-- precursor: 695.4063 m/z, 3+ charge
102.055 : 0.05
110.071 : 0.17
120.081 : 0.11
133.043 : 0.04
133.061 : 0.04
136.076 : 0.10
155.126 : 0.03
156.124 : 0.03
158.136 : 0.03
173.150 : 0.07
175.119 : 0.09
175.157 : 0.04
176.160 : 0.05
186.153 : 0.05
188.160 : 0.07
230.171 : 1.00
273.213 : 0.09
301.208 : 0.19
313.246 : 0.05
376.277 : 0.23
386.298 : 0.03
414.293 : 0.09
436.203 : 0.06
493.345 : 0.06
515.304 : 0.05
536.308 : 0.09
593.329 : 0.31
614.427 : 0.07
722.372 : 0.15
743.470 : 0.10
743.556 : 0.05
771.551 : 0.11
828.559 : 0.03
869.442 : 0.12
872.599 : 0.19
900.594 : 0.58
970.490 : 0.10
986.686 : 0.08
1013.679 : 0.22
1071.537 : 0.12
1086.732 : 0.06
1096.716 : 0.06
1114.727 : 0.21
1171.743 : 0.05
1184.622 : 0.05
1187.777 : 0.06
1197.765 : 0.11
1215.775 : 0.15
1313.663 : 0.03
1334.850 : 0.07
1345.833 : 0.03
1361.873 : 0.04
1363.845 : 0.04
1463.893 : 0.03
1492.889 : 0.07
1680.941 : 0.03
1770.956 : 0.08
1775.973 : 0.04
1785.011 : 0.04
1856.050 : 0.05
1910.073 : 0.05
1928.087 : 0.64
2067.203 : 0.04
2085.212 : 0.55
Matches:
1. (tmt)-ALK(tmt)EITTFEGC(cam)K(tmt), 99%
Formula: C85[13C]12H161N18[15N]3O26S | Intensity explained: 59% | Backbone bonds with an ion: 11 of 11 | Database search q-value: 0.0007 | Protein match: RNA-binding protein 28 (RBM28, Q9NW13) | Protein positions: 61-72 | Order taken from the database: none
Annotated peaks: 376.277 (y1); 536.308 (y2); 593.329 (y3); 722.372 (y4); 869.442 (y5); 970.490 (y6); 1071.537 (y7); 1184.622 (y8); 1313.663 (y9); 301.208 (b1); 414.293 (b2); 771.551 (b3); 900.594 (b4); 1013.679 (b5); 1114.727 (b6); 1215.775 (b7); 1096.716 (b6-H2O); 1197.765 (b7-H2O); 273.213 (a1); 386.298 (a2); 743.556 (a3); 872.599 (a4); 1086.732 (a6); 1187.777 (a7); 102.055 (imm E); 120.081 (imm F); 133.043 (imm C(cam)); 230.171 (cleaved tag)

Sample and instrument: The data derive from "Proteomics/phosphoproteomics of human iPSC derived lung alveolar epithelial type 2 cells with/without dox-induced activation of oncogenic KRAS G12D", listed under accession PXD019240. Taxon: Homo sapiens. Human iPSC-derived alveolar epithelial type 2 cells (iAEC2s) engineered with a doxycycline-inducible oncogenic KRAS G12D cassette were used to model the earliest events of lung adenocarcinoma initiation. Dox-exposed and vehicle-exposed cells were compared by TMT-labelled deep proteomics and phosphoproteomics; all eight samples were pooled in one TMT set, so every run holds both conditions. The sample: strain: iPSC line with NKX2-1 GFP and SFTPC tdTomato reporters; material: iPSC-derived alveolar epithelial type 2 cells; genotype: doxycycline-inducible KRAS G12D in AAVS1; extract: whole proteome; tmt mix: doxycycline vs vehicle. Proteins were subjected to digestion with trypsin. Spectrometer: Q Exactive HF-X. Fragment peaks have been charge-reduced to 1+ wherever their charge could be determined.